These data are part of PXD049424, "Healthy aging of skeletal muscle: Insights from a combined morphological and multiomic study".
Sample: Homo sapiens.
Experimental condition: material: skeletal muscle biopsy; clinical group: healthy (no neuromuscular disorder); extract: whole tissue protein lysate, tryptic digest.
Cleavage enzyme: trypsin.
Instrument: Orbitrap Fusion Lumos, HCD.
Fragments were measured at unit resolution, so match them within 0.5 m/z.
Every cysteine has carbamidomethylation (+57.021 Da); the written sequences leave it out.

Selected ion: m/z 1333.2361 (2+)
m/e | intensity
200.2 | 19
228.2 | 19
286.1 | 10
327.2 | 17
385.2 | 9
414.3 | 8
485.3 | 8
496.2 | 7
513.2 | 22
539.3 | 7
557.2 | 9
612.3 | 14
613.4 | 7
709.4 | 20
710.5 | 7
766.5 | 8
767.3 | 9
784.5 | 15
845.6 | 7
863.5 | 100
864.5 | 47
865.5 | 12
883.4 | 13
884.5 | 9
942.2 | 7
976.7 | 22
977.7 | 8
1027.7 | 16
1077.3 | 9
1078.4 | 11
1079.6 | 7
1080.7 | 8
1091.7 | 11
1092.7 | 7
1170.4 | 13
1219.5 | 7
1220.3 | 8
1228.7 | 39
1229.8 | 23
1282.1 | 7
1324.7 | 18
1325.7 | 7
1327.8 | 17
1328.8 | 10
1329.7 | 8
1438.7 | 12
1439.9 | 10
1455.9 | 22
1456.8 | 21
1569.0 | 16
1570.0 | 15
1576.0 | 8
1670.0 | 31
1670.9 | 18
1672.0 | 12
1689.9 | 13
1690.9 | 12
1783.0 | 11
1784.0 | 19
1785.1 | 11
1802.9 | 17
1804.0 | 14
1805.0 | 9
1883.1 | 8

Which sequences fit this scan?
NIVGEVGDVITIQVHDIPGPPTGPIK (high, 99%)

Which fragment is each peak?
200.2: a(2)+
228.2: b(2)+
327.2: b(3)+
414.3: y(4)+
485.3: a(5)+
496.2: b(5)-NH3+
513.2: b(5)+
612.3: b(6)+ or y(6)+
709.4: y(7)+
710.5: y(7)+ iso1
766.5: y(8)+
767.3: b(8)-NH3+
784.5: b(8)+
863.5: y(9)+
864.5: y(9)+ iso1
883.4: b(9)+
884.5: b(9)+ iso1
976.7: y(10)+
977.7: y(10)+ iso1
1027.7: y(20)++ or b(20)++
1077.3: y(21)++
1080.7: b(11)-NH3+
1091.7: y(11)+
1092.7: y(11)+ iso1
1170.4: y(23)++
1219.5: y(24)++
1228.7: y(12)+
1229.8: y(12)+ iso1
1327.8: y(13)+
1328.8: y(13)+ iso1
1438.7: y(14)-NH3+
1439.9: y(14)-NH3+ iso1
1455.9: y(14)+
1456.8: y(14)+ iso1
1569.0: y(15)+
1570.0: y(15)+ iso1
1670.0: y(16)+
1670.9: y(16)+ iso1
1689.9: b(16)+
1690.9: b(16)+ iso1
1783.0: y(17)+
1802.9: b(17)+
1804.0: b(17)+ iso1

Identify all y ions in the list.
y4, y7, y8, y9, y10, y11, y12, y13, y14, y15, y16, y17, y21, y23 and y24.

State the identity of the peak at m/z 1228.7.
m/z 1228.7 represents y(12)+, namely the last 12 residues (HDIPGPPTGPIK), charge 1+.

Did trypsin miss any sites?
None were missed.

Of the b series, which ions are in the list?
b2, b3, b5, b8, b9, b16 and b17.